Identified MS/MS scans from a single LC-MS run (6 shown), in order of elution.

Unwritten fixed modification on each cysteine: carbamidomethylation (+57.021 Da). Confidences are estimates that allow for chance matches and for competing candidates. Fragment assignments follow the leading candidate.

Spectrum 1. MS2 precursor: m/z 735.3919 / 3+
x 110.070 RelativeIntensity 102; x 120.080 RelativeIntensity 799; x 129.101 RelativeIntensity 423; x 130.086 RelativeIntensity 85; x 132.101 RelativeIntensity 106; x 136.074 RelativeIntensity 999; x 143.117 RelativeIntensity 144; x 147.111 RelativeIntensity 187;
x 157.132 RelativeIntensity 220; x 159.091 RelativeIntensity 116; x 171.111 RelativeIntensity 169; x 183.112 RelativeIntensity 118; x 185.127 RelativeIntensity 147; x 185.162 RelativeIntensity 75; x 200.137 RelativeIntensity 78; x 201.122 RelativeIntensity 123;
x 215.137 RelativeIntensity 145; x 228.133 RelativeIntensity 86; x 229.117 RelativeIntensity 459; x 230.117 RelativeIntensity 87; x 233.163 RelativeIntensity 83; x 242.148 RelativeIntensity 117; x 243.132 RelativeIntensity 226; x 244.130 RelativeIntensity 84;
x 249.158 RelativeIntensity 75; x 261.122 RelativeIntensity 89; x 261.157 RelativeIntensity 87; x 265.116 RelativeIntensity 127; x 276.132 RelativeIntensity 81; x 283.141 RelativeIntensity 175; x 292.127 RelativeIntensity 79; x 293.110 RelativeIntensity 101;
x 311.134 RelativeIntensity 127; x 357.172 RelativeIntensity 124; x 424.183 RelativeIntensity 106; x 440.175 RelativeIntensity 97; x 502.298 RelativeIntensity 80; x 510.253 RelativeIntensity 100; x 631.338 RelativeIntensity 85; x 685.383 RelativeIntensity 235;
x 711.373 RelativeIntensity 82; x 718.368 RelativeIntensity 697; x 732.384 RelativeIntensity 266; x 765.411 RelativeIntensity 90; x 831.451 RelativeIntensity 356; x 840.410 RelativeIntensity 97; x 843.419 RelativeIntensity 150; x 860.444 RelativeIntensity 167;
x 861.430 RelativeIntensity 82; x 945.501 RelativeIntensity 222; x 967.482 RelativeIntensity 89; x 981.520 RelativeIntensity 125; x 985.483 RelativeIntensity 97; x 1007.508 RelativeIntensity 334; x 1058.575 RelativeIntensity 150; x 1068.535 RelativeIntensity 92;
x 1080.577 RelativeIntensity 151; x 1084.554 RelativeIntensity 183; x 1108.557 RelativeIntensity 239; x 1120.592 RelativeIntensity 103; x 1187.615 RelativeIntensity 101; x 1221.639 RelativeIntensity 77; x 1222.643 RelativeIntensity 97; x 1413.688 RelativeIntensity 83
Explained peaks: 120.08 is immonium F; 129.10 is y1-H2O; 130.09 is y1-NH3; 147.11 is y1; 201.12 is a2; 229.12 is b2; 502.30 is y4; 631.34 is y5; 711.37 is y12 2+; 732.38 is y6; 765.41 is b7-H2O; 843.42 is y7-NH3; 860.44 is y7; 967.48 is b9-H2O; 985.48 is b9; 1007.51 is y8; 1084.55 is b10; 1120.59 is y9
Rank 1: IDKLNQADSVIFQTENQLK (firm, 99%)
Theoretical neutral mass: 2203.1485 Da
Intensity explained: 34%
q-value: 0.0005
Residues whose order the peaks leave open: I1-D2, K3-A7, D8-S9, N16-L18
Another precursor seems to contribute: GILENIIPSSTGAAK (2+), giving 171.11 is b2; 718.37 is y8; 831.45 is y9; 1058.58 is y11; 1187.62 is y12

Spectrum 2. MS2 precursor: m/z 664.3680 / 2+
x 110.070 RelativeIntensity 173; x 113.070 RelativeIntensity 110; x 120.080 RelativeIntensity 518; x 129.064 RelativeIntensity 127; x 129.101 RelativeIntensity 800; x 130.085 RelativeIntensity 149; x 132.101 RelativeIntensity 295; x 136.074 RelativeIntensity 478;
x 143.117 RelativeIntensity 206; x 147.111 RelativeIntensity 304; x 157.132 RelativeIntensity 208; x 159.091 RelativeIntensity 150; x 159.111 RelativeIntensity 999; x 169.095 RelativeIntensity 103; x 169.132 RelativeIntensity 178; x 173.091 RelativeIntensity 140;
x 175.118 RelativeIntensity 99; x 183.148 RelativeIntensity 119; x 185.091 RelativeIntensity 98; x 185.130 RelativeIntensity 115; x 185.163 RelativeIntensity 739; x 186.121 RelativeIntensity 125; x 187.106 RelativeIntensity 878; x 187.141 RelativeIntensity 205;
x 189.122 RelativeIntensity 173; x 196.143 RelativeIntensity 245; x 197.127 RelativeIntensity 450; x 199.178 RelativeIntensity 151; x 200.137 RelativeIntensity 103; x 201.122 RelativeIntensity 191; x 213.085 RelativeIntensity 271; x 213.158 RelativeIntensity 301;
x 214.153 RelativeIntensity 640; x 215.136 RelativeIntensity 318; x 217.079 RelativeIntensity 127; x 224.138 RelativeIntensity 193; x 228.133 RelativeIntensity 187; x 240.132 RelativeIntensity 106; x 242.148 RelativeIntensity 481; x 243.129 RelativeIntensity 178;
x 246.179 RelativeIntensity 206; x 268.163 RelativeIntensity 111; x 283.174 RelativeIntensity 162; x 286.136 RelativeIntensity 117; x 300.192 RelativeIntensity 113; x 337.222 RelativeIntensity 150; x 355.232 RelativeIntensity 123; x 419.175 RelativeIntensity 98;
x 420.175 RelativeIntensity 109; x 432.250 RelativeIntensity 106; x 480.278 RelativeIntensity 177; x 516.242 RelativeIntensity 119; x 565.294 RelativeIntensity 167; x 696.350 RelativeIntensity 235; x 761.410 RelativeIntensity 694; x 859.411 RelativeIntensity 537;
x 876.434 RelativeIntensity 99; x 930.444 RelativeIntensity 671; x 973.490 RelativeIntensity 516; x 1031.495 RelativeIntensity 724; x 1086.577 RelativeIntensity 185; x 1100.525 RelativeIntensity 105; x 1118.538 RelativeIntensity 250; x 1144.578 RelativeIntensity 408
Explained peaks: 120.08 is immonium F; 129.10 is y1-H2O; 130.09 is y1-NH3; 147.11 is y1; 214.15 is a2; 224.14 is b2-H2O; 242.15 is b2; 246.18 is y2; 337.22 is b3-H2O; 355.23 is b3; 516.24 is internal-PVFGD; 565.29 is y5; 761.41 is y7; 859.41 is y8-NH3; 876.43 is y8; 973.49 is y9; 1086.58 is y10
Rank 1: QILPDPVFGDVK (firm, 99%)
Theoretical neutral mass: 1326.7184 Da
Intensity explained: 33%
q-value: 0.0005
Residues whose order the peaks leave open: Q1-I2, P6-V7, F8-D10

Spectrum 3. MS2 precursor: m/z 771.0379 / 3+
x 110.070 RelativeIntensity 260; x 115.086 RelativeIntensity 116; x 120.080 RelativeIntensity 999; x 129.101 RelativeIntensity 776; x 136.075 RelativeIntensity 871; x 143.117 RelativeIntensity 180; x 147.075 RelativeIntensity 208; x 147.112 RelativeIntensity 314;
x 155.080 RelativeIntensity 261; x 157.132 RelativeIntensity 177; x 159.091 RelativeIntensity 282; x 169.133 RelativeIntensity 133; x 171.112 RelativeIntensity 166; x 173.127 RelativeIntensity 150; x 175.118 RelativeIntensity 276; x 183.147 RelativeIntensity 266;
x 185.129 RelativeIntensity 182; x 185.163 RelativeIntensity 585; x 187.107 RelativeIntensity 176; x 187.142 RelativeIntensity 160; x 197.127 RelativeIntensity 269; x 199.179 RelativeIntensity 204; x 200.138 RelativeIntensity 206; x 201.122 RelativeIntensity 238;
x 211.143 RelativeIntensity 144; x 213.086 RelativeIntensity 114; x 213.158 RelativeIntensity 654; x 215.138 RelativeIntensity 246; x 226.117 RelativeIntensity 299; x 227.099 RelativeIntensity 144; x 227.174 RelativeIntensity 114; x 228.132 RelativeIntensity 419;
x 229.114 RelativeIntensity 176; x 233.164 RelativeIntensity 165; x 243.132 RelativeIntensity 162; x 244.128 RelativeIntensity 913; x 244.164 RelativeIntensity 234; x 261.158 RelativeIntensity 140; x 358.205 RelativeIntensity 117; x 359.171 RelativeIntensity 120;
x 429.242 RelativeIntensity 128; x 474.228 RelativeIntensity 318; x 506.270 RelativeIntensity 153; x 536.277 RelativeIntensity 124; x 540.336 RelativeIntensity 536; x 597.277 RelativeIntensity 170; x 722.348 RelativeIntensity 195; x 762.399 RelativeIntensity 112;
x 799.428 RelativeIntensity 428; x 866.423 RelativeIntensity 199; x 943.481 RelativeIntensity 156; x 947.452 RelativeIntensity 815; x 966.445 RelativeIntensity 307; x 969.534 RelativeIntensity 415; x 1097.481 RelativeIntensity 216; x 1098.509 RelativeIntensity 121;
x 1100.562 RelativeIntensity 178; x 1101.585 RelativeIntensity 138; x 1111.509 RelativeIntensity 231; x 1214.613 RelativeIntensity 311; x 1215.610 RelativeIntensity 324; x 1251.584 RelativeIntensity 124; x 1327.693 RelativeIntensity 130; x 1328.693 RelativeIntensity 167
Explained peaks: 110.07 is immonium H; 120.08 is immonium F; 157.13 is a2; 175.12 is y1; 185.13 is b2; 474.23 is y8 2+; 506.27 is y4; 536.28 is b5; 722.35 is y6; 947.45 is y8; 966.45 is b9; 1097.48 is b10; 1111.51 is y20-H2O 2+; 1214.61 is y11; 1215.61 is y11 M+1; 1251.58 is b12
Rank 1: ALHDVLDSDMPGLPQSEPSFR (good, 90%)
Theoretical neutral mass: 2310.0950 Da
Intensity explained: 28%
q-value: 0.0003
Residues whose order the peaks leave open: A1-L2, H3-V5, L6-D9, P11-G12, P14-Q15, S16-E17, P18-F20

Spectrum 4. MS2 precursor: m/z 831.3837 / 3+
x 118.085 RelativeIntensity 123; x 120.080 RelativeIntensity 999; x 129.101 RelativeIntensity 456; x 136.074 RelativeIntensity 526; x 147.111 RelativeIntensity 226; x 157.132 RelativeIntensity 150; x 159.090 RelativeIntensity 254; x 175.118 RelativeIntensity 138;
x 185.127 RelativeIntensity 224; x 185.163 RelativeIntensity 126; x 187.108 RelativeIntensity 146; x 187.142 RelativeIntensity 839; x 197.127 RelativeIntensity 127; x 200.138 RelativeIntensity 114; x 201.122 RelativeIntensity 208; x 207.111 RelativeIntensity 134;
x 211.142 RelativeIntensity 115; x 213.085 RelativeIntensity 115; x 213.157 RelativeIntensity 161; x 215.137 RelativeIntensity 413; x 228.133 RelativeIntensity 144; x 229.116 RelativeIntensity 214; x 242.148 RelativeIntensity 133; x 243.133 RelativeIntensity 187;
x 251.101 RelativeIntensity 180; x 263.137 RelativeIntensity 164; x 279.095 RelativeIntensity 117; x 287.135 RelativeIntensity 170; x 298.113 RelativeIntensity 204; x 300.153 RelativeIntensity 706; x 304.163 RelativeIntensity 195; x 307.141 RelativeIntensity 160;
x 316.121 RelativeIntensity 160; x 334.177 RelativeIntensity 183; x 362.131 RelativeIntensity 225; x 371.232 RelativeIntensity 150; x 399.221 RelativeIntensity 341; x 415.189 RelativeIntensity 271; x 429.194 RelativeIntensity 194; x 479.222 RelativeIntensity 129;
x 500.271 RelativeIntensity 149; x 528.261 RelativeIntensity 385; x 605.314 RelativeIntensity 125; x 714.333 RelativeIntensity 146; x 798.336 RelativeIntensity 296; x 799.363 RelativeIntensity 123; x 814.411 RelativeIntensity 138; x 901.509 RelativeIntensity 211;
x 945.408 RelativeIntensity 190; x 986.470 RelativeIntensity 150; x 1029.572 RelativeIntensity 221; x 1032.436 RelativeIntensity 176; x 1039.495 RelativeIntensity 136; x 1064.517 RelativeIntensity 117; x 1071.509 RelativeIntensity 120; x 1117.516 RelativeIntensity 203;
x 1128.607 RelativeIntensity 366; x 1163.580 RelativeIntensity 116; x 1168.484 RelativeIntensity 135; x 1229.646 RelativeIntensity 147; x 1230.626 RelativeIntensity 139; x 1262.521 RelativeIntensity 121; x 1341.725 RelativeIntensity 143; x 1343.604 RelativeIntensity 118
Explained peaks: 120.08 is immonium F; 129.10 is y1-H2O; 147.11 is y1; 187.14 is a2; 197.13 is b2-H2O; 215.14 is b2; 307.14 is y2; 479.22 is y4; 798.34 is y7; 945.41 is y8; 986.47 is b9; 1032.44 is y9; 1117.52 is b10; 1262.52 is y11
Rank 1: TIDGDLKNEMIETSFGFDTACK (good, 90%)
Theoretical neutral mass: 2491.1247 Da
Intensity explained: 32%
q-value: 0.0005
Residues whose order the peaks leave open: T1-I2, D3-E9, E12-T13, G16-D18, T19-A20

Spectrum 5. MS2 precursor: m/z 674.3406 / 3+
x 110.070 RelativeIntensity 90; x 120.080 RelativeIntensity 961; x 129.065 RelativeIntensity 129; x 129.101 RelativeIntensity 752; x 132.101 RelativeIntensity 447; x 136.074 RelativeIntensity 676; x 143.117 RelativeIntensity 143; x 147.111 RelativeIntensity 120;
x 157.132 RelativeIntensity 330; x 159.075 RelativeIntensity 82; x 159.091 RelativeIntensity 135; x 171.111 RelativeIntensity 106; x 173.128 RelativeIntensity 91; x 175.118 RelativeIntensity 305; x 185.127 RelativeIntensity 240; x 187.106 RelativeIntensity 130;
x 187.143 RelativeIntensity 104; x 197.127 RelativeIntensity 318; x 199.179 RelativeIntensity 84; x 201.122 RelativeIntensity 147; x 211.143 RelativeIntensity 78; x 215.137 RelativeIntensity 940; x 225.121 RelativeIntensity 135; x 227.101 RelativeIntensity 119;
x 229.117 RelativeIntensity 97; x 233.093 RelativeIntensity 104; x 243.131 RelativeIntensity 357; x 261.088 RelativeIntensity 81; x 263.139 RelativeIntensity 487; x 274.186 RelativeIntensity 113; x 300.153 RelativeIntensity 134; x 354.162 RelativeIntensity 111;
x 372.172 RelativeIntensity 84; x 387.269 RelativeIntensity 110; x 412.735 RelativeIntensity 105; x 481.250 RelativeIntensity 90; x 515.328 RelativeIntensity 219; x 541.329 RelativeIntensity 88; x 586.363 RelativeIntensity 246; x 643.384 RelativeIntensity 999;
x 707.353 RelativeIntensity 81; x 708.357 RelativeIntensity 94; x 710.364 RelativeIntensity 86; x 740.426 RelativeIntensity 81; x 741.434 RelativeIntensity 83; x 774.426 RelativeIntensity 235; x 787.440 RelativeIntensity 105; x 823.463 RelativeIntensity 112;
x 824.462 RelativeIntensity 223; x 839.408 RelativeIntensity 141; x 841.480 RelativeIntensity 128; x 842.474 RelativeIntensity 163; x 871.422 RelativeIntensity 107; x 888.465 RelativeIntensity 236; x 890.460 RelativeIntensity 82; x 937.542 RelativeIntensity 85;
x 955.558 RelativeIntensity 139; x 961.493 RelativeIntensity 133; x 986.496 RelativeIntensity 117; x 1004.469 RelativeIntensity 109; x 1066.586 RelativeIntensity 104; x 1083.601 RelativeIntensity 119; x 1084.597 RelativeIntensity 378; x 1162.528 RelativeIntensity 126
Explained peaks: 120.08 is immonium F; 129.07 is internal-GA; 175.12 is y1; 215.14 is a2; 225.12 is b2-H2O; 243.13 is b2; 274.19 is y2; 354.16 is b3-H2O; 372.17 is b3; 387.27 is y3; 515.33 is y4; 586.36 is y5; 643.38 is y6; 710.36 is b6-H2O; 774.43 is y7; 839.41 is b7-H2O; 888.47 is y8
Rank 1: EIELKDEFENMGAQLVR (firm, 99%)
Theoretical neutral mass: 2019.9935 Da
Intensity explained: 40%
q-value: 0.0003
Residues whose order the peaks leave open: E1-I2, L4-E9

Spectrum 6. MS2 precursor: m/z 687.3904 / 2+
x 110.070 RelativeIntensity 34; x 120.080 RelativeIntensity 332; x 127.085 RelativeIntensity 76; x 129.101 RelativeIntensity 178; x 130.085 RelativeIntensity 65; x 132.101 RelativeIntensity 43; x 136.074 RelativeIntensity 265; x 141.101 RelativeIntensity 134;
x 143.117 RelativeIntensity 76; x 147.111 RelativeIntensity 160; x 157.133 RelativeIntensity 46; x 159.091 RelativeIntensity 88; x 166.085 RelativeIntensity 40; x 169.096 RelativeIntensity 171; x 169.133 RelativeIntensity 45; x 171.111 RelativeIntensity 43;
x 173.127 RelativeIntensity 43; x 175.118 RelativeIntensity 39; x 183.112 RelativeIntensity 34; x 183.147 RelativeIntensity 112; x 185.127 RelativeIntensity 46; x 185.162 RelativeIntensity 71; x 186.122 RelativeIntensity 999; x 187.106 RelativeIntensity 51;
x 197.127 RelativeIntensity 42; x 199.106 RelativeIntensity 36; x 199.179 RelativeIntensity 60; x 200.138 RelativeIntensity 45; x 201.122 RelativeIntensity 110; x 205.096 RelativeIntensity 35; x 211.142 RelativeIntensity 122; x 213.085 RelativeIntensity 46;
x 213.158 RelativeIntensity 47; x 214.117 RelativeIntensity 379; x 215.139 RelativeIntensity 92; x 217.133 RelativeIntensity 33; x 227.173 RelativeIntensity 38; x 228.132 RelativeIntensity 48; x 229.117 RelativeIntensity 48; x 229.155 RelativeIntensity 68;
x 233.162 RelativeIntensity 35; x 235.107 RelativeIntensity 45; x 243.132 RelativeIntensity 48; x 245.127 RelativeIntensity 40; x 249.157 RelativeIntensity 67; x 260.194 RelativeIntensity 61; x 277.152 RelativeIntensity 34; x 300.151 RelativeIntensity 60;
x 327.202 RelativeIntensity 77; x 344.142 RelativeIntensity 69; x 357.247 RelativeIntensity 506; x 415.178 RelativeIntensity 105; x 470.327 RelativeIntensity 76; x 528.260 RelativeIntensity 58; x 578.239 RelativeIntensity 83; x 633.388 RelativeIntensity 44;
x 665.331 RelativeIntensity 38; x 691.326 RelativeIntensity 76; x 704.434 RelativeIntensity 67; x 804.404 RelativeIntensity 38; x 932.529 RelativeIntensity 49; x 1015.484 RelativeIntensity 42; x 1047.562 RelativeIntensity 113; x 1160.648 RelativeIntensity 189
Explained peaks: 129.10 is y1-H2O; 130.09 is y1-NH3; 136.07 is immonium Y; 147.11 is y1; 157.13 is internal-LA-CO; 183.15 is internal-IP-CO; 185.13 is internal-LA; 185.16 is internal-VL-CO; 186.12 is a2; 201.12 is internal-LD-CO; 211.14 is internal-IP; 213.16 is internal-VL; 214.12 is b2; 229.12 is internal-LD; 235.11 is internal-AY; 249.16 is internal-YI-CO; 260.19 is y2; 277.15 is internal-YI; 300.15 is internal-DLA; 327.20 is b3; 344.14 is internal-LDD; 357.25 is y3; 415.18 is internal-DDLA; 470.33 is y4; 633.39 is y5; 704.43 is y6; 932.53 is y8; 1047.56 is y9; 1160.65 is y10
Rank 1: NVLDDLAYIPIK (firm, 99%)
Theoretical neutral mass: 1372.7602 Da
Intensity explained: 65%
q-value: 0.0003
Residues whose order the peaks leave open: N1-V2, D5-L6

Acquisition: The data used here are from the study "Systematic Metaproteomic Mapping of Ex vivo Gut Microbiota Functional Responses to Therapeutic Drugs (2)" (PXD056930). Experimental condition: organism: human gut metagenome; material: feces (ex vivo cultured gut microbiota). The proteins underwent trypsin digestion. Run on Orbitrap Exploris 480, fragmented with HCD.